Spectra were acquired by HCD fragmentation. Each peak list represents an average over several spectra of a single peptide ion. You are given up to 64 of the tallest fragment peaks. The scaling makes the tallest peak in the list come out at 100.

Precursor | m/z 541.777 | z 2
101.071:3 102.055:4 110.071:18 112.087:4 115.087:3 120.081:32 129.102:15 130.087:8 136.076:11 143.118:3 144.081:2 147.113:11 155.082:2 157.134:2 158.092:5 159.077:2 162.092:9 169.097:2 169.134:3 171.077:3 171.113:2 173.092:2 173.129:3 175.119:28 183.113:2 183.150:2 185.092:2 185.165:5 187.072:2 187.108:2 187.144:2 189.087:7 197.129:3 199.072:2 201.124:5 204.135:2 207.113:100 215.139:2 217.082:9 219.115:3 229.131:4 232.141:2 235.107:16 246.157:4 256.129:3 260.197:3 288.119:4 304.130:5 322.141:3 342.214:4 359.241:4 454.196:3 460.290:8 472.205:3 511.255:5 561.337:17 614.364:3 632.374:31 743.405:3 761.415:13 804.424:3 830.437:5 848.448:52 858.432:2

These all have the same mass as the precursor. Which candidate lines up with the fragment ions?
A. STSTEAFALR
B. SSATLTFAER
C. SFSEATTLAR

Selected: C, SFSEATTLAR.

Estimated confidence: 99%
Annotated peaks: imm E at 102.055, imm R-NH3 at 112.087, imm F at 120.081, int AT-H2O at 155.082, y1-NH3 at 158.092, int AT at 173.092, y1 at 175.119, int TL-CO at 187.144, int SE-CO at 189.087, int TL-H2O at 197.129, int SE-H2O at 199.072, a2 at 207.113, int TL at 215.139, int SE at 217.082, y2-NH3 at 229.131, b2 at 235.107, y2 at 246.157, int SEA at 288.119, b3-H2O at 304.130, b3 at 322.141, y3-NH3 at 342.214, y3 at 359.241, y4 at 460.290, y5 at 561.337, y6-H2O at 614.364, y6 at 632.374, y7-H2O at 743.405, y7 at 761.415, y8-H2O at 830.437, y8 at 848.448